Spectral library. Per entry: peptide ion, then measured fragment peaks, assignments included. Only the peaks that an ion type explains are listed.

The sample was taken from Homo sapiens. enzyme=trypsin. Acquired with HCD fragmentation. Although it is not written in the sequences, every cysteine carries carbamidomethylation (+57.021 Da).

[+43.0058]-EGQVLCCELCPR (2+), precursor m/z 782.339
145.061	92 <a1>
173.056	641 <b1>
175.119	103 <y1>
186.087	226 <internal-GQ>
200.139	105 <internal-QV-CO>
228.134	65 <internal-QV>
230.077	77 <b2>
272.171	627 <y2>
285.155	214 <internal-GQV>
358.135	693 <b3>
429.210	85 <a4>
432.202	557 <y3>
457.204	607 <b4>
497.695	82 <y7(2+)>
545.289	149 <y4>
554.241	64 <y8(2+)>
563.194	87 <internal-LCCE>
570.289	140 <b5>
674.334	117 <y5>
834.356	343 <y6>
994.389	943 <y7>
1107.475	999 <y8>
1206.543	371 <y9>
Confidence: almost certain, 99%

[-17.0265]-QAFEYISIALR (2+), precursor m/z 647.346
175.119	173 <y1>
277.117	551 <internal-FE>
288.201	116 <y2>
302.150	88 <a3>
330.144	146 <b3>
359.238	297 <y3>
459.187	466 <b4>
472.327	95 <y4>
559.355	999 <y5>
672.437	795 <y6>
835.502	608 <y7>
964.550	114 <y8>
Confidence: almost certain, 99%

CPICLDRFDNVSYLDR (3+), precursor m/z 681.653
175.119	251 <y1>
183.149	129 <internal-PI-CO>
211.145	87 <internal-PI>
230.095	103 <a2>
258.090	92 <b2>
371.175	441 <b3>
403.230	67 <y3>
566.292	124 <y4>
589.256	113 <b9(2+)>
628.310	313 <y15(3+)>
637.772	35 <b10-NH3(2+)>
642.821	104 <y10(2+)>
646.285	106 <b10(2+)>
653.325	380 <y5>
675.649	481 <prec-H2O(3+)>
695.814	45 <b11(2+)>
700.333	143 <y11(2+)>
756.876	336 <y12(2+)>
828.381	99 <y13-NH3(2+)>
836.891	999 <y13(2+)>
866.438	173 <y7>
893.434	595 <y14(2+)>
941.961	210 <y15(2+)>
942.461	280 <y15(2+) 13C>
1274.530	51 <b10-NH3>
Confidence: almost certain, 99%

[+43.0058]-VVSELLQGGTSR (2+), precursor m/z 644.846
101.071	83 <immonium Q>
102.055	91 <immonium E>
115.087	494 <a1>
143.082	940 <b1>
158.092	466 <y1-NH3>
175.119	85 <y1>
186.087	223 <internal-QG>
187.107	66 <internal-VS>
217.081	174 <internal-SE>
242.150	699 <b2>
311.170	306 <b3-H2O>
329.185	158 <b3>
330.168	153 <internal-SEL>
420.220	171 <y4>
429.237	83 <internal-VSEL>
440.215	696 <b4-H2O>
458.221	449 <b4>
477.240	999 <y5>
571.309	391 <b5>
605.300	884 <y6>
684.391	74 <b6>
718.384	866 <y7>
831.471	640 <y8>
960.505	199 <y9>
1047.543	600 <y10>
1146.605	227 <y11>
Confidence: almost certain, 99%